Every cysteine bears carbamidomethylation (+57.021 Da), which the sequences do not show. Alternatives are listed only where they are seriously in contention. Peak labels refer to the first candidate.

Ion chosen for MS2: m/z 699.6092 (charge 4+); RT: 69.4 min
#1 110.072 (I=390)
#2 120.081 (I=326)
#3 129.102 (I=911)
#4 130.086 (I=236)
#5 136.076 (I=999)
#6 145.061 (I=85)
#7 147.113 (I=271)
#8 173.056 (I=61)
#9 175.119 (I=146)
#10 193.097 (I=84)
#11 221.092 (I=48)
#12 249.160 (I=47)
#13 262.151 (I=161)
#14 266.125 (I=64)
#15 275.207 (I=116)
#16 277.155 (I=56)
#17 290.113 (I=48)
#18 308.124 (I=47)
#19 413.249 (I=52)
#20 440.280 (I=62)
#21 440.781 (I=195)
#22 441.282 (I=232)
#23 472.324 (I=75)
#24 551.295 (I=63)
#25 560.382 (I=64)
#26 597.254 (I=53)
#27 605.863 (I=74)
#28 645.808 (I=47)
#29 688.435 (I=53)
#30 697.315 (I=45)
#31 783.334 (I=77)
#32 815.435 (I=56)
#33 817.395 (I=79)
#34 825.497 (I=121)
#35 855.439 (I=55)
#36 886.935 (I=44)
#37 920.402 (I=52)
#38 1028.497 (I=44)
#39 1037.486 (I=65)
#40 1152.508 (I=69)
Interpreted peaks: 147.113: y1, 275.207: y2, 560.382: y5, 688.435: y6, 825.497: y7, 413.249: y7++, 173.056: b2, 1037.486: b9, 1152.508: b10, 129.102: y1-H2O, 130.086: y1-NH3, 145.061: a2, 308.124: a3, 193.097: int GY-CO, 221.092: int GY, 266.125: int HQ, 110.072: imm. H, 120.081: imm. F, 136.076: imm. Y
Call: N(+0.98)GYGFINRNDTKEDVFVHQTAIKK
Certainty: fairly confident
PTMs: deamidation on N1; Elemental formula: C124H191N35O39; Calculated monoisotopic mass: 2794.4038 Da; Precursor mass error: +1.4 ppm; Observed mass: 2794.408 Da

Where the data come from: Source species: Homo sapiens. Recorded for this sample: strain: ZR-75-1; material: cultured breast cancer cells; health: breast carcinoma cell line; method: label-free LC-MS/MS, Q Exactive. Cleaved with trypsin. The fragmentation method was HCD.